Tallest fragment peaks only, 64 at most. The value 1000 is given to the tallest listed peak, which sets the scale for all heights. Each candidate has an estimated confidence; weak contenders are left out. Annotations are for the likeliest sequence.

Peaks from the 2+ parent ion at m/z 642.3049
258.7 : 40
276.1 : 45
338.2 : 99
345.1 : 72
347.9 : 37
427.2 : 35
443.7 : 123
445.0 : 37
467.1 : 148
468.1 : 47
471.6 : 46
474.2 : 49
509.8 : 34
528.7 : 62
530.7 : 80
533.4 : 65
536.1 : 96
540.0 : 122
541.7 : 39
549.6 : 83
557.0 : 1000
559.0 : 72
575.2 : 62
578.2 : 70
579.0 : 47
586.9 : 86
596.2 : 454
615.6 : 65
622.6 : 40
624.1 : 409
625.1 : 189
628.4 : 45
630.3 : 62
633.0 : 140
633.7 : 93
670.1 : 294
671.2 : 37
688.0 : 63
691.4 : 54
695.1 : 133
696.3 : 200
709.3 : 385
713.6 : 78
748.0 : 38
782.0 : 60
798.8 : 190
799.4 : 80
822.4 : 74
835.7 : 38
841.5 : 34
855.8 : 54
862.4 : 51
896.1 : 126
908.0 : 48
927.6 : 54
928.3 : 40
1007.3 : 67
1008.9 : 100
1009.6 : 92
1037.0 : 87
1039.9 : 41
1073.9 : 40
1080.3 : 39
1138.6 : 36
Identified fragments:
b5-H2O 557.0
y4 596.2
y5 709.3
b6-H2O 670.1
y3 467.1
y2 338.2
b7-H2O 799.4
y6 822.4
b5 575.2
y5-H2O 691.4
y3 13C 468.1
b8-H2O 928.3
b3 347.9
Plausible peptides: {"EM[Oxidation]ANLLEEYR": "99%"}
Mods: oxidation on M2; Monoisotopic mass: 1282.5864 Da; Explained intensity: 41%; From protein: BREX system P-loop protein BrxC (C8U37_11465, A0A2T5IHR1); Location: 910-919; Protein's organism: Trichococcus patagoniensis; Measured neutral mass: 1282.595 Da

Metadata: The sample analysed here came from Trichococcus patagoniensis. Recorded for this sample: strain: DSM 18806T; material: cells; treatment: growth at 0 °C; extract: French press lysate, in-gel tryptic digest; fraction: gel slice a. Digestion protease: trypsin. Fragmentation: CID; instrument: LTQ Orbitrap. Low-resolution MS/MS; allow 0.5 m/z on fragment masses.